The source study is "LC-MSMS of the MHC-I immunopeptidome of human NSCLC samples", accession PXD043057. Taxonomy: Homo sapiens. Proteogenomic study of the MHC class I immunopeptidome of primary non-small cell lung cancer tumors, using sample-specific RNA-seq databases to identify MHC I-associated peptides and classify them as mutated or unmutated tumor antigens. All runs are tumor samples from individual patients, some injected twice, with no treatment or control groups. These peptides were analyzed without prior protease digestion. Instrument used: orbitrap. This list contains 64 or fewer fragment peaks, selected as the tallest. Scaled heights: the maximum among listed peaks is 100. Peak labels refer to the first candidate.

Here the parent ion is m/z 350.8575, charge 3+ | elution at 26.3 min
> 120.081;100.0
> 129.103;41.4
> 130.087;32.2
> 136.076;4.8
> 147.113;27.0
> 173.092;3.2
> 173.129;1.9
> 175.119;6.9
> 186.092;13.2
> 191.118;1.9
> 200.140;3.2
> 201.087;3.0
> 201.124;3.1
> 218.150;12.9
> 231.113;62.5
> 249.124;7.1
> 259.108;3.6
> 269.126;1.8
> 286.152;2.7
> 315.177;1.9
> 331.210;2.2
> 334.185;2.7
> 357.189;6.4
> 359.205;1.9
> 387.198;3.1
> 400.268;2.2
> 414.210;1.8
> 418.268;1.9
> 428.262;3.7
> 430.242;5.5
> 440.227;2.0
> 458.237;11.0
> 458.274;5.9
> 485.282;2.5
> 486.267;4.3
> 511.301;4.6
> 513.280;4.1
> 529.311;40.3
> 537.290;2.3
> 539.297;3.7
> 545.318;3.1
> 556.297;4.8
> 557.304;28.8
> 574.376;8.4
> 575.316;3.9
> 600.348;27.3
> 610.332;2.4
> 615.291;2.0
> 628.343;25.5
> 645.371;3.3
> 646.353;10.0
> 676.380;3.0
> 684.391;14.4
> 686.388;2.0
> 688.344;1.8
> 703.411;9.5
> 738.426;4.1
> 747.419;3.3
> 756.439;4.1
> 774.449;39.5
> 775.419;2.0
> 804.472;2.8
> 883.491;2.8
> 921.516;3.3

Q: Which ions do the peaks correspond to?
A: 120.081 imm(F), 129.103 y1-H2O, 774.449 y7, 130.087 y1-NH3, 147.113 y1, 218.150 y2, 458.237 int AERT, 703.411 y6, 249.124 a2, 357.189 int AER, 486.267 int ERTV, 756.439 y7-H2O, 428.262 int RTVA, 259.108 b2-H2O, 921.516 y8, 200.140 y2-H2O, 387.198 int ERT, 201.124 y2-NH3, 686.388 y6-NH3, 615.291 b5-H2O, 418.268 y4

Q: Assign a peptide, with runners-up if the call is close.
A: {"EFAERTVAK": 0.99}

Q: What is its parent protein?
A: Tropomyosin alpha-4 chain (TPM4, P67936), residues 204 to 212.

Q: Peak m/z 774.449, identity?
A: Ion: y7. m/z: 774.449. Corresponds to the last 7 residues (AERTVAK), charge 1+.